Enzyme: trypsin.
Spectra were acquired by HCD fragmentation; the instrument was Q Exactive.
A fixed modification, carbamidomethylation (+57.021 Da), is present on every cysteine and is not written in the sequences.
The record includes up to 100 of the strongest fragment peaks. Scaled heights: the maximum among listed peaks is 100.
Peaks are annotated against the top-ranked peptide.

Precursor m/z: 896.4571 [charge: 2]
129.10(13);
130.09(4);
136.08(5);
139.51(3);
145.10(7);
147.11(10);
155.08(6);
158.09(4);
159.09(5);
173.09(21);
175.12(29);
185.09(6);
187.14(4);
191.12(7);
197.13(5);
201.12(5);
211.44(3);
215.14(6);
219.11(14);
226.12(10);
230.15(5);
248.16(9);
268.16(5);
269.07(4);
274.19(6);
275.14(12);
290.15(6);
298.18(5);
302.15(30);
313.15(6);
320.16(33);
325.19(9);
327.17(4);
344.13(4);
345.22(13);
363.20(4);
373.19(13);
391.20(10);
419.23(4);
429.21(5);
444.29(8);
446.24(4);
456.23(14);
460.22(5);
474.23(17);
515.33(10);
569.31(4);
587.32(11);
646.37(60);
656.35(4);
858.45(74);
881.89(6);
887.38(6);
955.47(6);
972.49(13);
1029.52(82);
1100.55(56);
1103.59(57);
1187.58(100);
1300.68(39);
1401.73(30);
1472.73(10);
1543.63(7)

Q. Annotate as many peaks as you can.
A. 175.12 (y1 +R); 274.19 (y2 +V); 345.22 (y3 +A); 444.29 (y4 +V); 515.33 (y5 +A); 646.37 (y6 +M); 858.45 (y8 +PD); 972.49 (y9 +N); 1029.52 (y10 +G); 1100.55 (y11 +A); 1187.58 (y12 +S); 1300.68 (y13 +L); 1401.73 (y14 +T); 173.09 (b2 +TA); 320.16 (b3 +F); 391.20 (b4 +A); 158.09 (y1-17); 955.47 (y9-17); 155.08 (b2-18); 302.15 (b3-18); 373.19 (b4-18); 474.23 (b5-18); 587.32 (b6-18); 145.10 (a2); 363.20 (a4); 187.14 (TL-28 internal); 191.12 (AF-28 internal); 197.13 (TL-18 internal); 201.12 (LS internal); 215.14 (TL internal); 219.11 (AF internal); 290.15 (AFA internal); 344.13 (PDM internal)

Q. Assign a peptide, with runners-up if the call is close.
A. TAFATLSAGNPDMAVAVR - near certain, 99%

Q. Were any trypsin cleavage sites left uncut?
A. Missed cleavages: none.

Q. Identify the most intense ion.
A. m/z 1187.58 is identified as y12, representing the last 12 residues (SAGNPDMAVAVR), charge 1+.